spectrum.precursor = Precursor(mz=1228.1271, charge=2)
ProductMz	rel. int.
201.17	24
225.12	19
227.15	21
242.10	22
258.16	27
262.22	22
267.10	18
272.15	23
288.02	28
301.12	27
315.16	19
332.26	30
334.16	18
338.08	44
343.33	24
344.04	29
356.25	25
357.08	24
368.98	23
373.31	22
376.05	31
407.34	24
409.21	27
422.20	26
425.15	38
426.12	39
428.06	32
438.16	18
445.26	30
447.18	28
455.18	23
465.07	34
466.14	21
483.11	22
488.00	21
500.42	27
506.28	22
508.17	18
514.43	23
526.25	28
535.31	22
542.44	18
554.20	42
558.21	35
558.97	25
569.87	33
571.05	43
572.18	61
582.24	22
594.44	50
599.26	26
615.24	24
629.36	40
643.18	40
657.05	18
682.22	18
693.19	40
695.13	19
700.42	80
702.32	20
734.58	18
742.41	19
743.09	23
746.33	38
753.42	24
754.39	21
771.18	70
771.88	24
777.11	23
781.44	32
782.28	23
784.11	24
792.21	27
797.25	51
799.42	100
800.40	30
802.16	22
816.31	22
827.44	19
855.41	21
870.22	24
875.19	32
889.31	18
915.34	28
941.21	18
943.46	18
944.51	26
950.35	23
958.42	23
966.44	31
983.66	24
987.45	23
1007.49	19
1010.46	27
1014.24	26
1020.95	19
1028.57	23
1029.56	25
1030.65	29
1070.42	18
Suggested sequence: AEHSFAGVPC(cam)GIMDQLIALLGQK
Confidence: near certain, 99%
Not ruled out: -
PTMs: carbamidomethylation on C10 | Elemental formula: C108H175N29O32S2 | Intensity explained: 25% | Backbone bonds with an ion: 13 of 22 | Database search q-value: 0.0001 | Residues the ladder does not order: A1-E2, G7-V8, P9-D14, G21-K23
Peak assignments:
799.42 b8+
700.42 y13++ or b7+
572.18 b5+
338.08 b3+
554.20 b5-H2O+
629.36 y6+
643.18 b6+
425.15 b4+
558.21 y5+
445.26 y4+
800.40 b8+ isotope
332.26 y3+
201.17 b2+
983.66 y9+
855.41 y8+
315.16 y3-NH3+
742.41 y7+
682.22 b7-H2O+

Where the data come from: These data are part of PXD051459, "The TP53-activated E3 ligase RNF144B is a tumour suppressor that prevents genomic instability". The sample is from Mus musculus. Conditions of this sample: material: oncogene-expressing (E1A, HRas G12V) mouse embryonic fibroblasts; genotype: Rnf144b knockdown (shRNA); medium: DMEM with 10% FBS. Peptides were produced with trypsin as the protease. How were the spectra acquired? On Orbitrap Eclipse, using HCD. Fragments were measured at unit resolution, so match them within 0.5 m/z.